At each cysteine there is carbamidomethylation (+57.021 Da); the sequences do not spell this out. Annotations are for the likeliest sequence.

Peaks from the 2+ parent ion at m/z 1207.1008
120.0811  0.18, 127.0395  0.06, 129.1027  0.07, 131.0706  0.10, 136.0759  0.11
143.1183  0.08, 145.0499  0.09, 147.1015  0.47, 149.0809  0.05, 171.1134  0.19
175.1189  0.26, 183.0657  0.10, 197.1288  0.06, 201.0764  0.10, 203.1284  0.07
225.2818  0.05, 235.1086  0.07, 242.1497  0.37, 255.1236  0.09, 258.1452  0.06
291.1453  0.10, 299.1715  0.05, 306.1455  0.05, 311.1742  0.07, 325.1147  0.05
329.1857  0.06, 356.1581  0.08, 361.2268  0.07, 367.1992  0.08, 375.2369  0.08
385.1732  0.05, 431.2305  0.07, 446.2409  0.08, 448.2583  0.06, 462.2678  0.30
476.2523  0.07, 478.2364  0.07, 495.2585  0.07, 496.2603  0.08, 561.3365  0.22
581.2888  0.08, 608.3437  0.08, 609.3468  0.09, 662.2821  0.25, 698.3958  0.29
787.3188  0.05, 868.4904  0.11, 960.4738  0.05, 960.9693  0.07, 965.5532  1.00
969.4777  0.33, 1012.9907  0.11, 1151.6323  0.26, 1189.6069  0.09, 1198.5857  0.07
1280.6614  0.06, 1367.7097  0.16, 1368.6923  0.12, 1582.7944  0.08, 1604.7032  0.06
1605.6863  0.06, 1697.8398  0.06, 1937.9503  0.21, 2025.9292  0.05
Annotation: 965.55 y9, 242.15 b3, 969.48 y18++, 462.27 y4, 698.40 y6, 1151.63 y10, 175.12 y1, 561.34 y5, 1937.95 y18, 171.11 b2, 120.08 imm(F), 1367.71 y12, 1012.99 y19++, 375.24 y3, 143.12 a2, 1582.79 y14, 356.16 int(PGSN), 235.11 int(FS), 960.97 y18-NH3++, 1198.59 precursor-NH3++, 476.25 b5, 448.26 a5, 306.15 int(AFS), 960.47 y18-H2O++
Proposed sequence: GLAFSPGSNSQSEWPGLHVSSIR - 99%
Modified residues: none | Error: +2.0 ppm | Matched intensity: 57% | Cleavages seen: 13 of 22 | Measured neutral mass: 2412.187 Da | Order not fixed by the main ion series: G1-L2, P6-N9, S10-Q11, S12-E13, P15-L17, S21-I22

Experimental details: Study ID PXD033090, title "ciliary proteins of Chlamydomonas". The sample was taken from Chlamydomonas reinhardtii. Recorded for this sample: strain: 21gr (CC-1690, mt+); genotype: wild type; material: cilia. Protein digestion was performed with trypsin. Tandem mass spectra were obtained on Q Exactive HF by means of HCD fragmentation.